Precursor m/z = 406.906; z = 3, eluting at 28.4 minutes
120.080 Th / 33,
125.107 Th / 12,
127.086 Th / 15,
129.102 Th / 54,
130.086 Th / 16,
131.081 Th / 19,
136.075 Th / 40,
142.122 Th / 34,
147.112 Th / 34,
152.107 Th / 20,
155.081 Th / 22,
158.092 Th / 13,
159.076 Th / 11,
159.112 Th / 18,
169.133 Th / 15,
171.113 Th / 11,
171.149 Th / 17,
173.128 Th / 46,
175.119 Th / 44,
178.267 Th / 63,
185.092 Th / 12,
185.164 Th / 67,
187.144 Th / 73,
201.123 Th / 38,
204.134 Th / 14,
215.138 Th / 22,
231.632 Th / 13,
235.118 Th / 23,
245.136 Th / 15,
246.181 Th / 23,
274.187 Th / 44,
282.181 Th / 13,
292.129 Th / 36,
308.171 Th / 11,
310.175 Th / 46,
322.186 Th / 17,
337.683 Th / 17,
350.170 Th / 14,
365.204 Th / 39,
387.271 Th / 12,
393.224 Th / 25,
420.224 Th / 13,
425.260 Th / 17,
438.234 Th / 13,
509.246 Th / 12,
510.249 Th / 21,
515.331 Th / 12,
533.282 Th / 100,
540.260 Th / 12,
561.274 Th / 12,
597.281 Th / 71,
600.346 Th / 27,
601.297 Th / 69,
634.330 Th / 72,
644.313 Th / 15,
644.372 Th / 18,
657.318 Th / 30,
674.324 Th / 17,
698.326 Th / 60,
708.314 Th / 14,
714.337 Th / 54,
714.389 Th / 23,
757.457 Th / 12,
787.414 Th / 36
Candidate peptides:
- RHAPLEQLVR - probable
Mods: none | Calculated monoisotopic mass: 1217.6993 Da | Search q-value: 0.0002 | Neutral mass: 1217.696 Da
Annotation:
y1 175.119
y2 274.187
y3 387.271
y4 515.331
y5 644.372
y6 757.457
b3 365.204
b4^2 231.632
y1-NH3 158.092

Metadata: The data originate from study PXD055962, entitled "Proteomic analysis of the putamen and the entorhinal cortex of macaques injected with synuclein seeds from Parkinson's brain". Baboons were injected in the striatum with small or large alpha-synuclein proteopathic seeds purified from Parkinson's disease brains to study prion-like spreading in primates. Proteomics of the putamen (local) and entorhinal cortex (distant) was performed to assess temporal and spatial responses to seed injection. Experimental condition: organism: Papio (baboon). Protease for the digest: trypsin. Fragment spectra were generated by HCD and measured on Orbitrap Fusion Lumos.